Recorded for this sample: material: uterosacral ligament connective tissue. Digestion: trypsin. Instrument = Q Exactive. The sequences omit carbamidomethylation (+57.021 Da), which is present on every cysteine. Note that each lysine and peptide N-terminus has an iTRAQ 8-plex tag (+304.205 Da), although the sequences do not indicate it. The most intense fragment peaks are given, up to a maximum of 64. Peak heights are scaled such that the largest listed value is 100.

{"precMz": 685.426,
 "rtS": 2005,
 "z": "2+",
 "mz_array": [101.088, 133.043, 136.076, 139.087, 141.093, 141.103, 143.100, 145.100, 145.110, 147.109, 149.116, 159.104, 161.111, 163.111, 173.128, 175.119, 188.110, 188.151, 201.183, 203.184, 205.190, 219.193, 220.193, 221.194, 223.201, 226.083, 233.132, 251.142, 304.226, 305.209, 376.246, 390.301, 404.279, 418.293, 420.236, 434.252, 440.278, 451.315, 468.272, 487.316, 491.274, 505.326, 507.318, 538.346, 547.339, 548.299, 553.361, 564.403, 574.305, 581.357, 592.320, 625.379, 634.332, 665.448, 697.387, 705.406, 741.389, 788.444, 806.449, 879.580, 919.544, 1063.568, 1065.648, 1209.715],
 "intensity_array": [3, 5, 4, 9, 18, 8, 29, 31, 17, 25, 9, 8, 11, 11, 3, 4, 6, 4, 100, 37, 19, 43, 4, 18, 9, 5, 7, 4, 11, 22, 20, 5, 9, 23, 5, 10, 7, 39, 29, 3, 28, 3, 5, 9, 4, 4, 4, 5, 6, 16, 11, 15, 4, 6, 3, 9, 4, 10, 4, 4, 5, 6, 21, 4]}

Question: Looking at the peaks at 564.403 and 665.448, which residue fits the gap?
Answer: The match is threonine (T): gap 101.045, residue mass 101.048.

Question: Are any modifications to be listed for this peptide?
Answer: No modifications to list.

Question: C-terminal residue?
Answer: Lysine, K.

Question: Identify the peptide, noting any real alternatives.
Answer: ADTLTLK
Estimated confidence: 0.99
Close rivals: none

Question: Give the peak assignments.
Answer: {"tag ion": 305.209, "b1": 376.246, "y1": 451.315, "b2": 491.274, "y2": 564.403, "b3-H2O": 574.305, "b3": 592.320, "y3": 665.448, "b4": 705.406, "b5-H2O": 788.444, "b5": 806.449, "y5": 879.580, "b6": 919.544}